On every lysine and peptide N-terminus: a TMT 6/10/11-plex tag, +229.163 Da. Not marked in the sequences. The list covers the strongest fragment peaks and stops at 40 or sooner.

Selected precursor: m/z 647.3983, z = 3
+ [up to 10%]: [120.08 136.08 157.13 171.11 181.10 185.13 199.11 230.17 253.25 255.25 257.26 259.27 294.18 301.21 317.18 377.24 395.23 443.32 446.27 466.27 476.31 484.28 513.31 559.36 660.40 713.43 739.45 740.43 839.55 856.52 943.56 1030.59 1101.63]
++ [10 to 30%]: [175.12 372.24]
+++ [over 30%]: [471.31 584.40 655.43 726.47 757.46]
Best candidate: AAVIAAIASSVPTLTAVR - 0.99
PTMs: only the fixed ones
Molecular formula: C84[13C]4H155N22[15N]O25
Intensity explained: 88%
Source protein: Early nodulin-93 (KIW84_061017, A0A9D4W4H6)
Protein's organism: Pisum sativum
Stretches of unproven order: T15-V17
Fragment assignments: 175.12 y1, 446.27 y4, 559.36 y5, 660.40 y6, 757.46 y7, 856.52 y8, 943.56 y9, 1030.59 y10, 1101.63 y11, 301.21 b1, 372.24 b2, 471.31 b3, 584.40 b4, 655.43 b5, 726.47 b6, 839.55 b7, 739.45 y7-H2O, 740.43 y7-NH3, 443.32 a3, 157.13 IA-CO internal, 171.11 AV internal, 181.10 PT-H2O internal, 185.13 IA internal, 199.11 PT internal, 484.28 PTLTA internal, 230.17 cleaved tag

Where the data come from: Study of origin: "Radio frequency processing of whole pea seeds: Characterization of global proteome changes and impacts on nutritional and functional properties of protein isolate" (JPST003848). The sample was taken from Lathyrus oleraceus subsp. oleraceus. Sample conditions: material: seed protein isolate. Digestion of the proteins employed trypsin. The instrument used was Q Exactive.